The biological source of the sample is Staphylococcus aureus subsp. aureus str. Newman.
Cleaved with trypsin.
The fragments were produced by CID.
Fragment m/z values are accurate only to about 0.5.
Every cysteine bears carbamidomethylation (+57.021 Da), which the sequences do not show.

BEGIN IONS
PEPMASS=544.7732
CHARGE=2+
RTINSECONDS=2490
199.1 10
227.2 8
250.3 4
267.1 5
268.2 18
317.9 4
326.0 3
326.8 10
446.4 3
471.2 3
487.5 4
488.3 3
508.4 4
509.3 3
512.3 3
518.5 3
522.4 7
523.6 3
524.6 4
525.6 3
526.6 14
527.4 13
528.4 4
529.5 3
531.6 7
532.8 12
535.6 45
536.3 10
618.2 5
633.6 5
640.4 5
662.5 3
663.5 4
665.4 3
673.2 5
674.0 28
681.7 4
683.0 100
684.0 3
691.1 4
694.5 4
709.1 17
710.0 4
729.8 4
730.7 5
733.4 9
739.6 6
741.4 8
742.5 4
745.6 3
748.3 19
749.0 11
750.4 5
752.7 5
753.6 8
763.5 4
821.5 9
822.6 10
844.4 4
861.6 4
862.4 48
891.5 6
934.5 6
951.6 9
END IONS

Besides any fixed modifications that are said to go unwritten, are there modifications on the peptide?
Yep: a heavy SILAC label on K10.

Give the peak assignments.
y6 at 618.2 | y7 at 733.4 | y8 at 862.4 | b2 at 227.2 | b4 at 471.2 | b9 at 934.5 | y8-H2O at 844.4 | a2 at 199.1 | p-H2O^2 at 535.6

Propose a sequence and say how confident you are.
LIEDGTMSSK[Label:13C(6)15N(2)] (confidence 99%)

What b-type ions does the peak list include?
b2, b4 and b9.

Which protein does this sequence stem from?
Aspartyl/glutamyl-tRNA(Asn/Gln) amidotransferase subunit B (gatB, A6QIC7), residues 375 to 384.